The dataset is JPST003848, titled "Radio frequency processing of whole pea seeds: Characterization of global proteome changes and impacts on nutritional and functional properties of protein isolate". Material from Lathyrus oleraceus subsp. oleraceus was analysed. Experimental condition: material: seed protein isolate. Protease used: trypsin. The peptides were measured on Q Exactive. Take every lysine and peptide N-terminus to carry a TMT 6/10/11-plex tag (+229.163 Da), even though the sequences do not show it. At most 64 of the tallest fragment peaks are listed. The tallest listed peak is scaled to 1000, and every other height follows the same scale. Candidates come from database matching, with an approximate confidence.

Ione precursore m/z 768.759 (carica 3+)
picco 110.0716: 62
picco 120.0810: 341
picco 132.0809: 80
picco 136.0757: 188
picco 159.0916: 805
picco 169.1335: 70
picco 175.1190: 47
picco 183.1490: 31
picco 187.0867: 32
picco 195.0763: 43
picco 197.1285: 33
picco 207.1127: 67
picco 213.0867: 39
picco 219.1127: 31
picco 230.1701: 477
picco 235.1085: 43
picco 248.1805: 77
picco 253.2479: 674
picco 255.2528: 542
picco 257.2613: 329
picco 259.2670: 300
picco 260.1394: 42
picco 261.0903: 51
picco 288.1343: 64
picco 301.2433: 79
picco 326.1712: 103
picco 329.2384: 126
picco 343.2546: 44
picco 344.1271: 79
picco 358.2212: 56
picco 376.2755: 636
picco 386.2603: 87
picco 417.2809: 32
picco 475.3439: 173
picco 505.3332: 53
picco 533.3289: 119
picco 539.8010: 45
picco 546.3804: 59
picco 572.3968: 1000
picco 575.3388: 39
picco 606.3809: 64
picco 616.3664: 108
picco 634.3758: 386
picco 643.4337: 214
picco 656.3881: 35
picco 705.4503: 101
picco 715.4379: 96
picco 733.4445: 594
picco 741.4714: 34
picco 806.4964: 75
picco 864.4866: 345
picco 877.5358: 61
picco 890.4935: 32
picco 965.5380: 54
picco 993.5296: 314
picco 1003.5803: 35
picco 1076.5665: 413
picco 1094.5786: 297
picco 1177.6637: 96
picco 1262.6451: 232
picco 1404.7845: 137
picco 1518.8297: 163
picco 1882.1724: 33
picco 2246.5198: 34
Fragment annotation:
120.0810: Imm-F
136.0757: Imm-Y
159.0916: Imm-W
169.1335: internal PV-CO
197.1285: internal PV
207.1127: internal AY-CO
219.1127: internal FA
230.1701: tag ion
235.1085: internal AY
260.1394: internal TW-CO
261.0903: internal ME
288.1343: internal TW
301.2433: a(1)+
329.2384: b(1)+
376.2755: y(1)+
386.2603: b(2)+
475.3439: y(2)+
505.3332: a(3)+
533.3289: b(3)+
572.3968: y(3)+
606.3809: a(4)+
616.3664: b(4)-H2O+
634.3758: b(4)+
643.4337: y(4)+
705.4503: a(5)+
715.4379: b(5)-H2O+
733.4445: b(5)+
806.4964: y(5)+
864.4866: b(6)+
877.5358: y(6)+
965.5380: a(7)+
993.5296: b(7)+
1076.5665: b(8)-H2O+
1094.5786: b(8)+
1262.6451: b(9)-H2O+
Candidate: VGFTVMETWFAYAPVK
Match confidence: 0.99
Runners-up: none close
PTMs: only the fixed ones; Elemental formula: C106[13C]8H168N20[15N]2O26S; Monoisotopic mass: 2303.2430 Da; Explained intensity: 70%; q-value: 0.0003